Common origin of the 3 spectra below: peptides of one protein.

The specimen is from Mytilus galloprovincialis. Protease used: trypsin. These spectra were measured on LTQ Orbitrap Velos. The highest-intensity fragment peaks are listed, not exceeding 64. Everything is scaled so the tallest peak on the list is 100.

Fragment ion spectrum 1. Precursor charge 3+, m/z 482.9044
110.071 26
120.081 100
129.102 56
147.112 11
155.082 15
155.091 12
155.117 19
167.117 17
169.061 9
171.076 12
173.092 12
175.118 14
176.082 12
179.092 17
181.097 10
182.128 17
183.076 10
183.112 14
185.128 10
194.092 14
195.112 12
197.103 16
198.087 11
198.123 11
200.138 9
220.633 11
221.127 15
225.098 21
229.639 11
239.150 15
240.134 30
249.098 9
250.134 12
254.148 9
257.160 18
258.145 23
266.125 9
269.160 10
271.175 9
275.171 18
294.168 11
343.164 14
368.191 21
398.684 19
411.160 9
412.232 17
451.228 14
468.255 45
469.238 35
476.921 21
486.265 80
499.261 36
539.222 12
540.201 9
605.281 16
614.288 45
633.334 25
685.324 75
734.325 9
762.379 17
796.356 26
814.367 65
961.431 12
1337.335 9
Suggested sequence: KAANTFEADSHQK
Reliability: confident, 99%
Annotated peaks: 110.07 -> H immonium, 120.08 -> F immonium, 129.10 -> y1-H2O, 147.11 -> y1, 182.13 -> b2-H2O, 183.11 -> b2-NH3, 197.10 -> internal SH-CO, 200.14 -> b2, 225.10 -> internal SH, 250.13 -> y4++, 254.15 -> b3-NH3, 257.16 -> y2-H2O, 258.15 -> y2-NH3, 266.13 -> internal HQ, 271.18 -> b3, 275.17 -> y2, 343.16 -> y6++, 368.19 -> b4-NH3, 398.68 -> y7-H2O++, 411.16 -> internal ADSH, 412.23 -> y3, 468.26 -> b5-H2O, 469.24 -> b5-NH3, 486.27 -> b5, 499.26 -> y4, 614.29 -> y5, 633.33 -> b6, 685.32 -> y6, 762.38 -> b7, 796.36 -> y7-H2O, 814.37 -> y7, 961.43 -> y8

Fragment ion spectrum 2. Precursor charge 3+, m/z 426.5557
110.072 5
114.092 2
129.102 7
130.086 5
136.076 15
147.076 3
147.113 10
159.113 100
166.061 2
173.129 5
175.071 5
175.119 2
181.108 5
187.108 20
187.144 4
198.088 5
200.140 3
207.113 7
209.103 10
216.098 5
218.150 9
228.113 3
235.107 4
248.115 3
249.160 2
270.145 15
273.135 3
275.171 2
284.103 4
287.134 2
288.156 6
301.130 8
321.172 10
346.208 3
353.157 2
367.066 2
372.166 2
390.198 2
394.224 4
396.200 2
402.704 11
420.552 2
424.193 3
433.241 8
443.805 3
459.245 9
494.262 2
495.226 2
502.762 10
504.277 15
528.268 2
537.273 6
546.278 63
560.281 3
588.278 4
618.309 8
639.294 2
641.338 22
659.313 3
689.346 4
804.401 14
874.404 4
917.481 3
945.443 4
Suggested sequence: SVSSLYHASGAAK
Reliability: confident, 99%
Annotated peaks: 110.07 -> H immonium, 129.10 -> y1-H2O, 130.09 -> y1-NH3, 136.08 -> Y immonium, 147.08 -> internal SS-CO, 147.11 -> y1, 159.11 -> a2, 175.07 -> internal SS, 181.11 -> internal HA-CO, 187.11 -> b2, 198.09 -> internal ASG-H2O, 200.14 -> y2-H2O, 209.10 -> internal HA, 216.10 -> internal ASG, 218.15 -> y2, 270.15 -> internal SSL-H2O, 273.14 -> internal YH-CO, 287.13 -> internal ASGA, 288.16 -> internal SSL, 301.13 -> internal YH, 321.17 -> y7++, 346.21 -> y4, 353.16 -> internal HASG, 372.17 -> internal YHA, 402.70 -> y8++, 420.55 -> precursor-H2O+++, 433.24 -> y5, 459.25 -> y9++, 502.76 -> y10++, 504.28 -> y6, 537.27 -> y11-H2O++, 546.28 -> y11++, 641.34 -> y7, 804.40 -> y8, 917.48 -> y9

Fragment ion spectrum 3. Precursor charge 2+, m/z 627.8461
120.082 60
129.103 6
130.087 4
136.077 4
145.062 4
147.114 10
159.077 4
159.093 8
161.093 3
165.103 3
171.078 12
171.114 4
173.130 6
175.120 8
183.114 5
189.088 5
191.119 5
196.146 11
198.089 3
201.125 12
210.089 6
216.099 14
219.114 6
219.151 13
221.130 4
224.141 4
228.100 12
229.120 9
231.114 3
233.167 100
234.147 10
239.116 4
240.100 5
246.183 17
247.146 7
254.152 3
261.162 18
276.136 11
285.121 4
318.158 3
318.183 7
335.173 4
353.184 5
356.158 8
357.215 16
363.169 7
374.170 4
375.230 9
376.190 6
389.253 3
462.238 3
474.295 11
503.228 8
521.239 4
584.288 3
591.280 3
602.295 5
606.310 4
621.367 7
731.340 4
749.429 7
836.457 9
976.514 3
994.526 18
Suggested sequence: FLGTSGAFVEVK
Reliability: confident, 99%
Annotated peaks: 120.08 -> F immonium, 129.10 -> y1-H2O, 130.09 -> y1-NH3, 145.06 -> internal SG, 147.11 -> y1, 159.08 -> internal GT, 161.09 -> internal TS-CO, 171.08 -> internal TS-H2O, 171.11 -> internal LG, 189.09 -> internal TS, 191.12 -> internal AF-CO, 198.09 -> internal SGA-H2O, 201.13 -> internal VE-CO, 216.10 -> internal SGA, 219.11 -> internal AF, 219.15 -> internal FV-CO, 229.12 -> internal VE, 233.17 -> a2, 246.18 -> y2, 247.15 -> internal FV, 261.16 -> b2, 276.14 -> internal GAF, 318.18 -> b3, 357.22 -> y3-H2O, 363.17 -> internal SGAF, 375.23 -> y3, 376.19 -> internal FVE, 474.30 -> y4, 621.37 -> y5, 749.43 -> y7, 836.46 -> y8, 976.51 -> y10-H2O, 994.53 -> y10

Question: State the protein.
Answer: Dolichyl-diphosphooligosaccharide--protein glycosyltransferase subunit 2 (MGAL_10B046486, A0A8B6DX16).

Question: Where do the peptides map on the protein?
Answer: SVSSLYHASGAAK (82-94), FLGTSGAFVEVK (358-369), KAANTFEADSHQK (402-414).

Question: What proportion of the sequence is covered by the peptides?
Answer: In residues: 38 of 652, or 6%.